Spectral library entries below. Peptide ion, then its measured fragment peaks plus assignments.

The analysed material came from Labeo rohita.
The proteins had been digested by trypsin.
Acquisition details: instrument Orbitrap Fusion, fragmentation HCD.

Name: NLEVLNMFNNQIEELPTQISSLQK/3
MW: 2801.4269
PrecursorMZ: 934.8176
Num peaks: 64
102.054 4 immonium E
111.282 3
120.080 4 immonium F
147.112 4 y_1
173.461 10
173.480 18
199.105 3 internal PT
200.138 23 a_2
211.106 3 b_2-NH3
215.138 3 internal LE-CO
228.132 35 b_2
241.079 4 internal EE-H2O
242.149 3 internal QI
243.107 3 internal NQ
243.133 6 internal LE
258.143 5 y_2-NH3
259.090 8 internal EE
275.170 3 y_2
309.153 5 internal PTQ-H2O
327.164 8 internal PTQ
339.164 3 b_3-H2O
342.200 3 internal LEV
357.174 26 b_3
372.176 5 internal IEE
440.249 5 internal LPTQ
456.243 23 b_4
470.236 3 internal NNQI
475.285 8 y_4
501.282 19 y_9^2+
504.219 3 internal FNNQ
527.278 3 internal PTQIS
557.821 3 y_10^2+
562.316 17 y_5
569.327 9 b_5
635.262 3
659.312 4
666.334 3 b_6-NH3
675.398 9 y_6
683.368 5 b_6
709.376 3
727.390 3
786.425 3 y_7-NH3
797.385 5 b_7-NH3
803.457 7 y_7
814.405 10 b_7
845.361 3
855.448 3 y_15-H2O^2+
862.400 4
863.370 3
904.504 8 y_8
944.439 5 b_8-NH3
961.457 5
983.551 4 y_9-H2O
1001.555 100 y_9
1114.638 10 y_10
1145.640 3
1243.677 9 y_11
1283.567 3
1300.601 5 b_11-NH3
1301.578 3
1317.614 6 b_11
1354.708 3 y_12-H2O
1372.721 19 y_12
1485.812 7 y_13
Confidence: 0.99